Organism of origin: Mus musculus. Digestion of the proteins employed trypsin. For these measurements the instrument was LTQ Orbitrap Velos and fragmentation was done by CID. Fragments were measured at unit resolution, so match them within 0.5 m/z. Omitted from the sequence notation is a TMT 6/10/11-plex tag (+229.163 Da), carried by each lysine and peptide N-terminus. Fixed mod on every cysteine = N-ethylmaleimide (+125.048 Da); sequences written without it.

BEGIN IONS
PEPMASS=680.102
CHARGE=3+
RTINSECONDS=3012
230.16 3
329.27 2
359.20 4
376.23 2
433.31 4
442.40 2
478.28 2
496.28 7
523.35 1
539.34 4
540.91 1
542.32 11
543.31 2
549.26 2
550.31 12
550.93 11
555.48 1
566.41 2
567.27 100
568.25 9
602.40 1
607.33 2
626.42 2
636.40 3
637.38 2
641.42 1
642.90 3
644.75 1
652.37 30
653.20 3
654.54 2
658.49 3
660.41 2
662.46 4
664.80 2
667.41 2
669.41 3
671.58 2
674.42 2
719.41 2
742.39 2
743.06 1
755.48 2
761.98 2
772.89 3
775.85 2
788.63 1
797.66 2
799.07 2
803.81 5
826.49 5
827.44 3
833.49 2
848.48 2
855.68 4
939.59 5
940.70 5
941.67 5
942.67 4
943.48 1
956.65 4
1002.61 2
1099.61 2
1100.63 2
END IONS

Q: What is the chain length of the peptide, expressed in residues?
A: Residue count: 13.

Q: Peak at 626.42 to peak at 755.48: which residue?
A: Difference 129.06, in line with glutamate (E) (residue mass 129.04).

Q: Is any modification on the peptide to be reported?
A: No, none to report.

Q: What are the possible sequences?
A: VIIAEALPPKDGK
P(correct): 99%
Competing matches: nothing close

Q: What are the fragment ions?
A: [(359.20, "y1-NH3"), (433.31, "y2"), (442.40, "b2"), (542.32, "y6-NH3++"), (550.31, "y6++"), (567.27, "b9++"), (626.42, "b4"), (755.48, "b5"), (799.07, "y11++"), (826.49, "b6"), (827.44, "b6 13C"), (855.68, "y12++"), (939.59, "b7"), (1099.61, "y6")]

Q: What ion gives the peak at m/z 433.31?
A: The ion y2 accounts for m/z 433.31: the last 2 residues (GK), charge 1+.

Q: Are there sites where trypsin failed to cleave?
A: missed=1; after K10.